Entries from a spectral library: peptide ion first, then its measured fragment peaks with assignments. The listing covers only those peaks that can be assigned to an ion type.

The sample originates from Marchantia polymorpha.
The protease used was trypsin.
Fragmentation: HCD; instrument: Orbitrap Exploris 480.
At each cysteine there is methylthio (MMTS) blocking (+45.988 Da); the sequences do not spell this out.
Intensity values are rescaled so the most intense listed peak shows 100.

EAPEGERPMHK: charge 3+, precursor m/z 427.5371
129.1020 100 y(1)-H2O
130.0860 44 y(1)-NH3
147.1125 59 y(1)
173.0919 84 a(2)
183.0761 39 b(2)-H2O
199.1074 59 int PE-CO
201.0869 14 b(2)
227.1024 30 int PE
266.1611 16 y(2)-H2O
284.1714 13 y(2)
360.8461 53 y(9)³⁺
418.7125 31 y(7)-H2O²⁺
483.2339 58 y(8)-H2O²⁺
492.2393 84 y(8)²⁺
531.7582 13 y(9)-H2O²⁺
532.2611 14 y(9)-H2O²⁺ iso1
540.7652 66 y(9)²⁺
668.3672 11 y(5)
854.4306 34 y(7)
983.4727 33 y(8)
How sure: confident

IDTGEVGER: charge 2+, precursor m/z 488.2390
131.0811 3 int TG-CO
158.0921 4 y(1)-NH3
159.0761 8 int TG
175.1186 22 y(1)
187.0709 4 int GE
189.0866 3 int DT-CO
201.1230 32 a(2)
217.0814 4 int DT
229.1178 35 b(2)
288.1187 8 int TGE
304.1610 3 y(2)
344.1555 6 y(3)-NH3
361.1820 21 y(3)
365.1782 3 y(7)-H2O²⁺
403.1448 4 int DTGE
422.6928 8 y(8)-H2O²⁺
443.2240 3 y(4)-NH3
460.2495 31 y(4)
589.2917 14 y(5)
646.3140 46 y(6)
729.3494 5 y(7)-H2O
730.3399 3 y(7)-NH3
747.3615 100 y(7)
844.3771 27 y(8)-H2O
862.3882 86 y(8)
How sure: confident

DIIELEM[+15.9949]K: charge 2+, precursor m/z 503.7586
129.1020 10 y(1)-H2O
130.0860 3 y(1)-NH3
147.1125 5 y(1)
201.1230 100 a(2)
215.1386 7 int IE-CO
229.1178 19 b(2)
230.1495 8 y(2)-CH4SO
243.1335 13 int IE
294.1476 16 y(2)
356.2174 3 int IIE
359.1912 3 y(3)-CH4SO
372.1775 2 int ELE
390.1686 2 int LEM[+15.9949]
405.1796 6 y(3)-H2O
423.1898 5 y(3)
472.2756 8 y(4)-CH4SO
485.2599 3 int IELE
536.2734 13 y(4)
601.3177 13 y(5)-CH4SO
647.3053 4 y(5)-H2O
665.3159 15 y(5)
714.4016 21 y(6)-CH4SO
778.3997 16 y(6)
How sure: confident

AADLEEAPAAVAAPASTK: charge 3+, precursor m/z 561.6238
129.1020 9 y(1)-H2O
141.1020 17 int AP-CO
143.0811 37 b(2)
143.1176 14 int AV-CO
147.1124 9 y(1)
169.0968 32 int AP
171.1125 15 int AV
173.0917 9 int EA-CO
201.0865 10 int EA
240.1337 30 int APA
243.1330 8 int LE
248.1598 9 y(2)
252.1442 18 y(5)²⁺
256.1288 10 int PAS
258.1080 30 b(3)
311.1707 16 int APAA
330.1280 9 int EEA
335.1915 20 y(3)
410.2398 10 int PAAVA
481.2759 9 int PAAVAA
485.2703 9 y(5)-H2O
503.2812 100 y(5)
574.3179 46 y(6)
629.2766 16 b(6)
645.3552 89 y(7)
700.3129 32 b(7)
744.4232 30 y(8)
797.3663 9 b(8)
815.4605 20 y(9)
868.4026 18 b(9)
939.4402 18 b(10)
983.5509 17 y(11)
How sure: confident

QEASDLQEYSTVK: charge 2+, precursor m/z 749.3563
129.1020 23 y(1)-H2O
130.0860 30 y(1)-NH3
136.0754 32 Y immonium
147.1125 58 y(1)
230.1130 66 a(2)
240.0975 48 b(2)-H2O
241.0815 57 b(2)-NH3
246.1808 31 y(2)
256.0922 20 int ASD-H2O
258.1079 71 b(2)
274.1028 18 int ASD
311.1341 21 b(3)-H2O
312.1183 82 b(3)-NH3
329.1448 28 b(3)
347.2283 26 y(3)
399.1501 15 b(4)-NH3
434.2600 58 y(4)
513.1927 40 b(5)-H2O
514.1757 35 b(5)-NH3
597.3226 62 y(5)
626.2767 18 b(6)-H2O
726.3655 86 y(6)
740.3501 100 parent-H2O²⁺
754.3343 18 b(7)-H2O
837.3976 39 y(7)-NH3
854.4238 83 y(7)
883.3770 34 b(8)-H2O
967.5076 65 y(8)
1082.5344 54 y(9)
1169.5660 63 y(10)
1240.6025 89 y(11)
How sure: confident

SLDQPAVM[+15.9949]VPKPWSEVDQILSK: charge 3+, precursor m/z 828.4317
129.1021 11 y(1)-H2O
169.0971 9 int PA
173.1283 100 a(2)
201.1232 44 b(2)
226.1547 17 int PK
234.1447 13 y(2)
244.0924 21 int DQ
247.1105 4 int VM[+15.9949]
268.1650 9 int PAV
316.1498 23 b(3)
347.2281 16 y(3)
415.2006 22 int PAVM[+15.9949]
444.2083 5 b(4)
514.2689 19 int PAVM[+15.9949]V
588.3698 7 y(5)
651.3388 7 y(11)²⁺
703.3980 5 y(6)
763.9150 9 y(13)²⁺
802.4674 4 y(7)
886.9658 9 y(15)²⁺
936.5043 5 y(16)²⁺
972.0173 5 y(17)²⁺
988.5458 14 y(18)-CH4SO²⁺
1018.5414 6 y(9)
1020.5438 34 y(18)²⁺
1076.0631 5 y(19)-NH3²⁺
1301.6724 25 y(11)
1526.8182 33 y(13)
How sure: confident